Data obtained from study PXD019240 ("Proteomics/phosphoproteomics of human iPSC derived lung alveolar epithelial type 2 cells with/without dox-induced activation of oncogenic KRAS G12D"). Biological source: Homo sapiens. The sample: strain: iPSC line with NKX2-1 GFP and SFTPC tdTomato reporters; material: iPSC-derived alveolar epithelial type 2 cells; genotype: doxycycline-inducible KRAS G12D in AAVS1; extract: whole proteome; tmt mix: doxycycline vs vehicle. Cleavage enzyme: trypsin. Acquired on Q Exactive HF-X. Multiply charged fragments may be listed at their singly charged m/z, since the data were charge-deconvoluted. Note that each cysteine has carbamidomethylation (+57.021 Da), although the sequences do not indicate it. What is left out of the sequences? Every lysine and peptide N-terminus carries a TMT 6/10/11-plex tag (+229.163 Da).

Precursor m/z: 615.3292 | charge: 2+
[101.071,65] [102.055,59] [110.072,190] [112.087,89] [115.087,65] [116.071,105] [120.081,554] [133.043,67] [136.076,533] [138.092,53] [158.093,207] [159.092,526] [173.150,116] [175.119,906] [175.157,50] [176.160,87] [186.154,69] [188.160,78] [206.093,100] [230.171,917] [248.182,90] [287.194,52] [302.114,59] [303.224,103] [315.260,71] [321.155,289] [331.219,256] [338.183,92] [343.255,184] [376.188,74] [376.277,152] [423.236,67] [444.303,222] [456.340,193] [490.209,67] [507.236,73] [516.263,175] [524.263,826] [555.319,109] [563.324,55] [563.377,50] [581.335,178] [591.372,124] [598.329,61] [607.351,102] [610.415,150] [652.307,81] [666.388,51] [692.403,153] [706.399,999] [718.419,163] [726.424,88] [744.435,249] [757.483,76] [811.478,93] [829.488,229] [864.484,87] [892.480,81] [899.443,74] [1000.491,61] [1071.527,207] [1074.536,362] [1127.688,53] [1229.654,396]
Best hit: TLFDWYR
Reliability: 99%
Elemental formula: C57[13C]4H85N12[15N]O14
Calculated monoisotopic mass: 1228.6443 Da
Intensity explained: 62%
Cleavages seen: 6 of 6
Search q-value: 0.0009
Source protein: Protein furry homolog-like (FRYL, O94915)
Residues: 77-83
Organism: Homo sapiens
Neutral mass: 1228.644 Da
Order taken from the database: none
Peak identities:
[101.071,65][none] [102.055,59][none] [110.072,190][none] [112.087,89][imm R-NH3] [115.087,65][none] [116.071,105][none] [120.081,554][imm F] [133.043,67][none] [136.076,533][imm Y] [138.092,53][none] [158.093,207][y1-NH3] [159.092,526][imm W] [173.150,116][none] [175.119,906][y1] [175.157,50][none] [176.160,87][none] [186.154,69][none] [188.160,78][none] [206.093,100][none] [230.171,917][tag ion] [248.182,90][none] [287.194,52][none] [302.114,59][DW internal] [303.224,103][a1] [315.260,71][none] [321.155,289][y2-NH3] [331.219,256][b1] [338.183,92][y2] [343.255,184][none] [376.188,74][LFD internal] [376.277,152][none] [423.236,67][none] [444.303,222][b2] [456.340,193][none] [490.209,67][none] [507.236,73][y3-NH3] [516.263,175][none] [524.263,826][y3] [555.319,109][none] [563.324,55][none] [563.377,50][a3] [581.335,178][none] [591.372,124][b3] [598.329,61][none] [607.351,102][none] [610.415,150][none] [652.307,81][none] [666.388,51][none] [692.403,153][none] [706.399,999][b4] [718.419,163][none] [726.424,88][none] [744.435,249][none] [757.483,76][none] [811.478,93][none] [829.488,229][none] [864.484,87][a5] [892.480,81][b5] [899.443,74][y6] [1000.491,61][none] [1071.527,207][none] [1074.536,362][none] [1127.688,53][none] [1229.654,396][p]